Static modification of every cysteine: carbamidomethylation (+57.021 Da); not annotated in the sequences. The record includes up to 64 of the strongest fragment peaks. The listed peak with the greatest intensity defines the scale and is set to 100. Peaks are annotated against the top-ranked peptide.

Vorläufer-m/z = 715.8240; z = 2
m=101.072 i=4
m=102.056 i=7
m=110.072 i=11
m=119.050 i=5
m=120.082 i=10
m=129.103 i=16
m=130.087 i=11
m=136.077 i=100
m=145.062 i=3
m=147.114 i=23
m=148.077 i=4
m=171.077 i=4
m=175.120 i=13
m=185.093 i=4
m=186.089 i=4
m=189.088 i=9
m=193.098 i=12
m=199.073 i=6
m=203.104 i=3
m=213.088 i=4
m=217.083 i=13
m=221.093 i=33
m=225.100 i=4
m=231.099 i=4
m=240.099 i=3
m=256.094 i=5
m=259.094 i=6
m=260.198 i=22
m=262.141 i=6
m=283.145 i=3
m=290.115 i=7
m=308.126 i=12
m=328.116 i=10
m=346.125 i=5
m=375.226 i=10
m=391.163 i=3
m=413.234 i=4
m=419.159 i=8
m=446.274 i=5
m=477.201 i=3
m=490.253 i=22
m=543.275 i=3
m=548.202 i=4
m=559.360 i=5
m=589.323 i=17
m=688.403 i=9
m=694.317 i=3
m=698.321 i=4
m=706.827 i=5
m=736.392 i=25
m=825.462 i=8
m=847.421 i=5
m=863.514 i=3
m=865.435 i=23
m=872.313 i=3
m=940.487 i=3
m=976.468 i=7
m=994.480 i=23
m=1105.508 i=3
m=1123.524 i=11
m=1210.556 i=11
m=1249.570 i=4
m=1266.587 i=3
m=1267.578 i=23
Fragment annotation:
- imm(E), 102.06
- imm(F), 120.08
- y1-H2O, 129.10
- y1-NH3, 130.09
- imm(Y), 136.08
- int GS, 145.06
- y1, 147.11
- int SE-CO, 189.09
- a2, 193.10
- int SE-H2O, 199.07
- int SE, 217.08
- b2, 221.09
- int EQ(+0.98)-CO, 231.10
- int EQ(+0.98), 259.09
- y2, 260.20
- b3-H2O, 290.12
- b3, 308.13
- int SEQ(+0.98)-H2O, 328.12
- int SEQ(+0.98), 346.13
- y3, 375.23
- b4-H2O, 419.16
- int FVDD, 477.20
- y4, 490.25
- b5-H2O, 548.20
- y5, 589.32
- y6, 736.39
- y7-H2O, 847.42
- y7, 865.44
- y8-H2O, 976.47
- y8, 994.48
- y9-H2O, 1105.51
- y9, 1123.52
- y10, 1210.56
- y11-H2O, 1249.57
- y11, 1267.58
Proposed sequence: YGSEQ(+0.98)EFVDDLK
Probability: 99%
Precursor mass error: +6.0 ppm; Protein match: Uridylate-specific endoribonuclease (ENDOU, P21128); Observed mass: 1429.633 Da; Residues the ladder does not order: none

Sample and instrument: The sample was sourced from Homo sapiens. Sample conditions: material: saliva; clinical group: healthy; fraction: 1. Proteins were cut into peptides with trypsin. Precursor fragmentation: HCD.